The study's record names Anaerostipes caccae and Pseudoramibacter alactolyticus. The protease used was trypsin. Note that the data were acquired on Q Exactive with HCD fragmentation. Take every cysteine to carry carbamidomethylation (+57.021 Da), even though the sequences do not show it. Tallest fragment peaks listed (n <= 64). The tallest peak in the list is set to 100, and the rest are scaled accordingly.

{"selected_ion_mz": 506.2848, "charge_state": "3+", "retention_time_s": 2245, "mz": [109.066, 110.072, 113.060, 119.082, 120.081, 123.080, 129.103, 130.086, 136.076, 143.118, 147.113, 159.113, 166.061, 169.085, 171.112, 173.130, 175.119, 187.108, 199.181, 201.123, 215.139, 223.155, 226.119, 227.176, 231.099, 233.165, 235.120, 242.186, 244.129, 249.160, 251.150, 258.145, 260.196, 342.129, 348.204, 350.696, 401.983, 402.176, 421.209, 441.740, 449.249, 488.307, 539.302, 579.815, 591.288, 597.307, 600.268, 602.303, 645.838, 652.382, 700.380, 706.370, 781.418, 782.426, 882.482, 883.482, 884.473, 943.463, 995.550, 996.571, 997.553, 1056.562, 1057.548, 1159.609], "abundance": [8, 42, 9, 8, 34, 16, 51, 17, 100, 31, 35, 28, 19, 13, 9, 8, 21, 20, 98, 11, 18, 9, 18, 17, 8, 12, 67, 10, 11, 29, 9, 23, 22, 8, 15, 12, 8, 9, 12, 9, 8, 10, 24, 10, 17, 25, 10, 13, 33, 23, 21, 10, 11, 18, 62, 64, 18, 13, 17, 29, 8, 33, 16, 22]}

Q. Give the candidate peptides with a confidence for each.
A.
  LLPHLENPDEVLK (99%)

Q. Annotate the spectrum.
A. 147.113 [y1+]; 260.196 [y2+]; 488.307 [y4+]; 700.380 [y6+]; 350.696 [y6++]; 943.463 [y8+]; 1056.562 [y9+]; 597.307 [y10++]; 645.838 [y11++]; 227.176 [b2+]; 129.103 [y1-H2O+]; 130.086 [y1-NH3+]; 242.186 [y2-H2O+]; 449.249 [b8-NH3++]; 199.181 [a2+]; 342.129 [int(PDE)]; 348.204 [int(LPH)]; 591.288 [int(PHLEN)]; 110.072 [Imm-H]

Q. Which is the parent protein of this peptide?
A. AB hydrolase-1 domain-containing protein (ANACAC_02810, B0MH48, Anaerostipes caccae), residues 265 to 277.

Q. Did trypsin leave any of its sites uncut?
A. The peptide contains none.